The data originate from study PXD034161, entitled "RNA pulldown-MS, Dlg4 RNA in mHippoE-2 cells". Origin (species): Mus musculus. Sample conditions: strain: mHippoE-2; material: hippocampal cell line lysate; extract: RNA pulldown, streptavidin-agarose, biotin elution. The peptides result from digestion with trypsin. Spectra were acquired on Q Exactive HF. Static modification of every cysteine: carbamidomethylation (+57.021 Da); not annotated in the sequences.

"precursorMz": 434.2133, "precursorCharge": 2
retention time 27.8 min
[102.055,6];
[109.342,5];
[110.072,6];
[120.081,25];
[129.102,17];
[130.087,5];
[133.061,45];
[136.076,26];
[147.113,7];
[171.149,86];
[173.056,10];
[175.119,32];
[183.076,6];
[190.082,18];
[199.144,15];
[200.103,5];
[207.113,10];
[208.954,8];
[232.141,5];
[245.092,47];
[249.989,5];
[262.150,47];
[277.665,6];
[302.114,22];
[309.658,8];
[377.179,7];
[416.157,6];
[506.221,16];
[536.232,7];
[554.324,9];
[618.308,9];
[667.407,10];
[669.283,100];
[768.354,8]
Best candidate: VVYEDSR
Conf.: 99%
Other possibilities: none found
Precursor error: -1.6 ppm
Explained intensity: 53%
Protein's organism: Mus musculus
Precursor neutral mass: 866.412 Da
Order not fixed by the main ion series: none
Assignments: 102.06 E immonium | 136.08 Y immonium | 171.15 a2 | 175.12 y1 | 199.14 b2 | 262.15 y2 | 377.18 y3 | 506.22 y4 | 669.28 y5 | 768.35 y6